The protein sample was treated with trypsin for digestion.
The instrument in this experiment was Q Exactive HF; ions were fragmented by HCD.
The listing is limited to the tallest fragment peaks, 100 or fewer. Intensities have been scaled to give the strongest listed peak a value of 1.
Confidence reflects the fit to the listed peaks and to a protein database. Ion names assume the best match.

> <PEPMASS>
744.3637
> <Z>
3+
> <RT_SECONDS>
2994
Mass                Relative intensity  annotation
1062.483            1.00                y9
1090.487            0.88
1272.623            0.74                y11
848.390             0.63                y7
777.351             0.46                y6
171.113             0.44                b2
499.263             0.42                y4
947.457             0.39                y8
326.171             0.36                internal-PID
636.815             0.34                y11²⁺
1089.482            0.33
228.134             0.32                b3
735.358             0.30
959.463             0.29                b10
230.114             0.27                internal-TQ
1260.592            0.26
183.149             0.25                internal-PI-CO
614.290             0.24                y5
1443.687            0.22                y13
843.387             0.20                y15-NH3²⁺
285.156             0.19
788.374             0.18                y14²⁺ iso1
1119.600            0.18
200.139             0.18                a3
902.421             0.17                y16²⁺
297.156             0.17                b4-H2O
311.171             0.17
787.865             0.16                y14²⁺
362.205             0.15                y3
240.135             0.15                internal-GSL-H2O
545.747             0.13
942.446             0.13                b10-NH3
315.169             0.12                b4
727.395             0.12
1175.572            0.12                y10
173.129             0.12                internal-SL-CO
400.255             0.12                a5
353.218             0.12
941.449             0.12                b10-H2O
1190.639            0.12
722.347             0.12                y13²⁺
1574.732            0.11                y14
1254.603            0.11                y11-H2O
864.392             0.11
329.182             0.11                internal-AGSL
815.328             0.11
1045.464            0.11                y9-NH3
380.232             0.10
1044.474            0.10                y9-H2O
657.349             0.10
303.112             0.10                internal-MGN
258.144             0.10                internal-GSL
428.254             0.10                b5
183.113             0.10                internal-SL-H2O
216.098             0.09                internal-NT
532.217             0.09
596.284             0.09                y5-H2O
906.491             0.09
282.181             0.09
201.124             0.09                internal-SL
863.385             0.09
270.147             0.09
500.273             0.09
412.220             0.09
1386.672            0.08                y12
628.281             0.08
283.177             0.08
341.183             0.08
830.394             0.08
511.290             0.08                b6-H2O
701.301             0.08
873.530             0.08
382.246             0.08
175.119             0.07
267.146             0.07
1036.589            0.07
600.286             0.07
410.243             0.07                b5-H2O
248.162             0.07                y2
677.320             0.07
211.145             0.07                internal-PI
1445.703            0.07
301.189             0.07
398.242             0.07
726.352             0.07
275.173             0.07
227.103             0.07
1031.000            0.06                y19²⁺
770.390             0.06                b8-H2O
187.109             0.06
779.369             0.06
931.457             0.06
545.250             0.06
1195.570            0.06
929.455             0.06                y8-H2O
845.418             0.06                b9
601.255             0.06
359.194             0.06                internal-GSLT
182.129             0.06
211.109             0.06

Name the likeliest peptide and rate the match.
VAGSLTQMGNPIDVAYDHNTK [very high, 99%]
Likely also present: QVGLPEWSEADQK, 2+, precursor 743.86. Ions: y2 275.17, b3 285.16, b4 398.24, y7 863.39, y9 1089.48